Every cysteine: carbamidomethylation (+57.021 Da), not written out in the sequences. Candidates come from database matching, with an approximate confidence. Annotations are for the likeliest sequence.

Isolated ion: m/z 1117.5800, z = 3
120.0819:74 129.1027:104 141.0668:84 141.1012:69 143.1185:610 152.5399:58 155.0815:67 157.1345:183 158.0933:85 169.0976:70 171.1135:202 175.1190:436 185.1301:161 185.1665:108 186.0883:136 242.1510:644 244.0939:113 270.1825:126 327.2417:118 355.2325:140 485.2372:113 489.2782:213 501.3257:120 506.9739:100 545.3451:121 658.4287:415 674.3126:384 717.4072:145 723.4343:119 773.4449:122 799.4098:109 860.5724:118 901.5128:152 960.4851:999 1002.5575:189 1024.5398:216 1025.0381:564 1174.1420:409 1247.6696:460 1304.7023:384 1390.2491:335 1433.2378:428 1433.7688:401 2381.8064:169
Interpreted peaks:
120.0819: immonium F
143.1185: a2
155.0815: int. GP
158.0933: y1-NH3
171.1135: b2
175.1190: y1
186.0883: int. AN
242.1510: b3
244.0939: int. NE
485.2372: b5
501.3257: y4
717.4072: y6
960.4851: y17²⁺
1024.5398: y18²⁺
1025.0381: y18²⁺ M+1
1174.1420: y21²⁺
1247.6696: y22²⁺
1304.7023: y23²⁺
1433.2378: y26²⁺
Interpretation: AVANESGLNFISVKGPELLNMYVGESERAVR selected as M+1
How sure: 55%
Competing matches: AVANESGLN[Deamidated]FISVKGPELLNMYVGESERAVR (prob. 30%)
The extra dalton could be deamidation or an isotope peak.
Source protein: Nuclear valosin-containing protein-like (NVL, O15381)
Residues: 634-664
Observed mass: 3349.718 Da (M+1 peak)

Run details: Derived from Homo sapiens. The protein sample was treated with trypsin for digestion. Acquired with HCD fragmentation.